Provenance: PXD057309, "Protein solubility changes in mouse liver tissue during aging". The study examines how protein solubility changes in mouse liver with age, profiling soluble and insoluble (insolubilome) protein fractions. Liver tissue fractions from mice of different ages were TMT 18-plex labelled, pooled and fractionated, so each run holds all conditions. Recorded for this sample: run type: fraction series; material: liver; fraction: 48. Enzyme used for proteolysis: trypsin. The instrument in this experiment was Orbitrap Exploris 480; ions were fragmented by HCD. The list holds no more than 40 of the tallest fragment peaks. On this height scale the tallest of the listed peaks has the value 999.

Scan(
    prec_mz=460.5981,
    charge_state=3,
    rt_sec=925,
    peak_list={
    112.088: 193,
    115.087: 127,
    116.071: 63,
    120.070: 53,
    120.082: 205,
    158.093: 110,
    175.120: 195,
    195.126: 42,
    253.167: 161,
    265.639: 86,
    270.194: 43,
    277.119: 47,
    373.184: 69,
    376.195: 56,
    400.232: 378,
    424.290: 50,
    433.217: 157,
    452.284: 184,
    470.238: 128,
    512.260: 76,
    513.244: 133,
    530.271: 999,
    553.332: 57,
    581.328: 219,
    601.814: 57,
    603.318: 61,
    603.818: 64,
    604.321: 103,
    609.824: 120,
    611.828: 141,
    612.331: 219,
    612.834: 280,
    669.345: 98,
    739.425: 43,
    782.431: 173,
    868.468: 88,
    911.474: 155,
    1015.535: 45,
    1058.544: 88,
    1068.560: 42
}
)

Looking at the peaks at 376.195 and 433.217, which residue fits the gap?
Subtraction gives 57.022, which matches the residue mass of glycine (G) (57.021).

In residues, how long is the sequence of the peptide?
Its length is 10 residues.

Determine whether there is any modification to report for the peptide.
Yes, record a TMTpro tag on the N-terminus.

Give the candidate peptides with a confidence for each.
(+304.21)-FELRPGSGGR (99%)

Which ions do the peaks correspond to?
112.088: immonium R-NH3; 120.082: immonium F; 158.093: y1-NH3; 175.120: y1; 265.639: y6++; 270.194: internal LR; 376.195: y4; 400.232: y8++; 424.290: a1; 433.217: y5; 452.284: b1; 512.260: y6-H2O; 513.244: y6-NH3; 530.271: y6; 553.332: a2; 581.328: b2; 669.345: y7-NH3; 782.431: y8-NH3; 911.474: y9-NH3

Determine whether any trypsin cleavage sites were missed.
No site was missed.